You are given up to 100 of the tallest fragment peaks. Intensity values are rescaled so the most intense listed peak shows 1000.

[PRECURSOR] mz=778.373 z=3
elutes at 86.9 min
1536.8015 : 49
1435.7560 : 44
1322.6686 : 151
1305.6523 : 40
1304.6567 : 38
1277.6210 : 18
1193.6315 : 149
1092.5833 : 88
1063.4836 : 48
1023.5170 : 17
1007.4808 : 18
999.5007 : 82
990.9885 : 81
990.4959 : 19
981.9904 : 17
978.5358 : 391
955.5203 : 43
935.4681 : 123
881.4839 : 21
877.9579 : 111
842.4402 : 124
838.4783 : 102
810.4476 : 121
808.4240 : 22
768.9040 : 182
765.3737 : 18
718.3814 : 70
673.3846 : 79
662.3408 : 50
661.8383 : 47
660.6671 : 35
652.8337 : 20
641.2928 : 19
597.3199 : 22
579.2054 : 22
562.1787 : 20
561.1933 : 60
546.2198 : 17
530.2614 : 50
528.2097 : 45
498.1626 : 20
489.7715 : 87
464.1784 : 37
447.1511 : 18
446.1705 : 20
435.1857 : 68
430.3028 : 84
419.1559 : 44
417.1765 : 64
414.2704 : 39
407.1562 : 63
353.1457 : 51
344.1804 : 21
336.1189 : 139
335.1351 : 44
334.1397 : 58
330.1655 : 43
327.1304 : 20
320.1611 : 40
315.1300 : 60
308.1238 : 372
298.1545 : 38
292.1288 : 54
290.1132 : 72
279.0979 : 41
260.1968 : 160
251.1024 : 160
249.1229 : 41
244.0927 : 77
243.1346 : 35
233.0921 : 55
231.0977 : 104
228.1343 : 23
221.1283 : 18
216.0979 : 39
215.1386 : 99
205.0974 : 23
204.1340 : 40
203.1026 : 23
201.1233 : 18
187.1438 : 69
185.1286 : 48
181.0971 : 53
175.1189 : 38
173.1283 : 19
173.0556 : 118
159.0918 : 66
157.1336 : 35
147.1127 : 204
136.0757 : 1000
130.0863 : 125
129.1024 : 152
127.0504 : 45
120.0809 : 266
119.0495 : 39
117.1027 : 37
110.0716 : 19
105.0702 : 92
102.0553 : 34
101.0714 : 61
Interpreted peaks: {"immonium Q": 101.0714, "immonium E": 102.0553, "immonium H": 110.0716, "immonium F": 120.0809, "y1-H2O": 129.1024, "y1-NH3": 130.0863, "immonium Y": 136.0757, "y1": 147.1127, "b2": 173.0556, "y3^2+": 187.1438, "int ET-CO": 203.1026, "int TI": 215.1386, "int TN": 216.0979, "int FT-CO": 221.1283, "int ET": 231.0977, "int IE": 243.1346, "int QD": 244.0927, "int FT": 249.1229, "int DY-CO": 251.1024, "y2": 260.1968, "int DY": 279.0979, "int YQ": 292.1288, "a3": 308.1238, "int QDA": 315.1300, "int AFT": 320.1611, "int DAF": 334.1397, "b3": 336.1189, "int TIE": 344.1804, "int DYQ": 407.1562, "y4": 430.3028, "int DAFT": 435.1857, "b4-H2O": 446.1705, "b4-NH3": 447.1511, "b4": 464.1784, "y9^2+": 489.7715, "b5-H2O": 561.1933, "b5-NH3": 562.1787, "b5": 579.2054, "y11^2+": 597.3199, "y12-H2O^2+": 652.8337, "y12^2+": 661.8383, "y12^2+ 13C": 662.3408, "y6": 673.3846, "y13^2+": 718.3814, "y14^2+": 768.9040, "y7": 810.4476, "y15^2+": 842.4402, "y16^2+": 877.9579, "y8": 881.4839, "y17^2+": 935.4681, "y9": 978.5358, "y18-H2O^2+": 990.4959, "y18-NH3^2+": 990.9885, "y18^2+": 999.5007, "y10": 1092.5833, "y11": 1193.6315, "y12-H2O": 1304.6567, "y12-NH3": 1305.6523, "y12": 1322.6686, "y13": 1435.7560, "y14": 1536.8015}
Match: GDYQDAFTIETNPAHNEGIIK
Confidence: very high
Competing matches: none close
Formula: C102H153N27O36
Monoisotopic mass: 2332.0972 Da
Bonds covered: 18 of 20
Precursor neutral mass: 2332.097 Da

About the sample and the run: Sample origin: Homo sapiens. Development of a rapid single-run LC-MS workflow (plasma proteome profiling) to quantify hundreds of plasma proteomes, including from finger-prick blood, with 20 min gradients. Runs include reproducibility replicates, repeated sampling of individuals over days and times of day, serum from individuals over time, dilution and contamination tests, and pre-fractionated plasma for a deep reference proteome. Recorded for this sample: extract: depleted plasma, basic reversed-phase peptide fraction; fraction: 6. The proteins had been digested by trypsin. Precursor fragmentation: HCD.